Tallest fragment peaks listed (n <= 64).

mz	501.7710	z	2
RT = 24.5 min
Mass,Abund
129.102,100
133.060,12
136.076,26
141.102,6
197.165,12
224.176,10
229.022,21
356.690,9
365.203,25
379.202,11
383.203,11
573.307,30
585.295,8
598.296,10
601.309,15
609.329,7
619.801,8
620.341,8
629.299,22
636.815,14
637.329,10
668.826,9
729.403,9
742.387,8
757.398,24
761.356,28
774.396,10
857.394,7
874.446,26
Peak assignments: y1 +N at 133.060, y3 +HL at 383.203, y5 +NT at 598.296, y6 +Y at 761.356, y7 +L at 874.446, b5 at 620.341, b6 +H at 757.398, b6 2+ at 379.202, b2-H2O at 224.176, a6 at 729.403, imm. Y at 136.076
Best match: KLYNTHLN (high)
Mods: none; Precursor error: -2.0 ppm; Bond coverage: 6 of 7; Protein: Unconventional myosin-Va (MYO5A, Q9Y4I1); Residues: 526-533; Measured neutral mass: 1001.527 Da

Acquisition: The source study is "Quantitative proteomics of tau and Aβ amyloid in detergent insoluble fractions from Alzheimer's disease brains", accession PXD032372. Sample organism: Homo sapiens. Experimental condition: material: frontal cortex; clinical group: Alzheimer's disease. Enzyme: Lys-N. Fragmentation: HCD; instrument: Orbitrap Eclipse.